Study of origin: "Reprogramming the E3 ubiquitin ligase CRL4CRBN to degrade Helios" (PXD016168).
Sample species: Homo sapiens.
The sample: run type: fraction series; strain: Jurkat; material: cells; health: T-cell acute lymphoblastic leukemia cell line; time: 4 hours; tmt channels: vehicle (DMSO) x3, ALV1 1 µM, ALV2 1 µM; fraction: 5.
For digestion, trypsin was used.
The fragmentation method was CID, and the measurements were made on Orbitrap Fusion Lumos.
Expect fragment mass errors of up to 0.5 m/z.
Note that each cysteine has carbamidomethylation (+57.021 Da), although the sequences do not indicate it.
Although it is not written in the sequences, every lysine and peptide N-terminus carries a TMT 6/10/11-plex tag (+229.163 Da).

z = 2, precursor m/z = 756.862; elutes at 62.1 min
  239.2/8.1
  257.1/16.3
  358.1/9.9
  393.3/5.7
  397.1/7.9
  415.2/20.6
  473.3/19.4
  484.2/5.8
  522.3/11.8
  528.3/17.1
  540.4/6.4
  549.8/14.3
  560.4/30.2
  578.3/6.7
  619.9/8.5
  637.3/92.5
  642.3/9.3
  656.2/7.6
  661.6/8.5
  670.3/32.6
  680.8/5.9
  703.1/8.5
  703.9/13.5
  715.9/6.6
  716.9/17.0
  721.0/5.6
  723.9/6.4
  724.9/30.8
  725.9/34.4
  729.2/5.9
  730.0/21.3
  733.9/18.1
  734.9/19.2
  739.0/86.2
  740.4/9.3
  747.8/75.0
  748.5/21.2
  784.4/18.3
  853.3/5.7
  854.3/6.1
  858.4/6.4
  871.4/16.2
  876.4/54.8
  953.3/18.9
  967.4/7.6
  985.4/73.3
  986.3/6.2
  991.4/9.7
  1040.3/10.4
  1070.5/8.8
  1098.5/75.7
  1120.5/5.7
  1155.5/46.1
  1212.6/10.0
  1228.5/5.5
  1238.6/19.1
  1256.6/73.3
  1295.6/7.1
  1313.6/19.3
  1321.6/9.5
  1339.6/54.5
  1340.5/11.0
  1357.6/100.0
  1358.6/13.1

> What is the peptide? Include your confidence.
YEDFSNLGTTH 99%

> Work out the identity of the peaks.
1357.6 [b10] | 637.3 [b3] | 1098.5 [b7] | 747.8 [prec-H2O^2] | 985.4 [b6] | 1256.6 [b9] | 876.4 [y8] | 1339.6 [b10-H2O] | 1155.5 [b8] | 415.2 [y4] | 1238.6 [b9-H2O] | 784.4 [b4] | 528.3 [y5] | 257.1 [y2] | 871.4 [b5] | 1358.6 [b10 13C] | 522.3 [b2] | 1340.5 [b10-H2O 13C] | 358.1 [y3] | 991.4 [y9] | 642.3 [y6] | 1070.5 [a7] | 239.2 [y2-H2O] | 397.1 [y4-H2O] | 967.4 [b6-H2O] | 858.4 [y8-H2O] | 986.3 [b6 13C] | 729.2 [y7] | 853.3 [b5-H2O] | 393.3 [b1] | 1120.5 [y10] | 1228.5 [a9]

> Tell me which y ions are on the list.
y2, y3, y4, y5, y6, y7, y8, y9 and y10.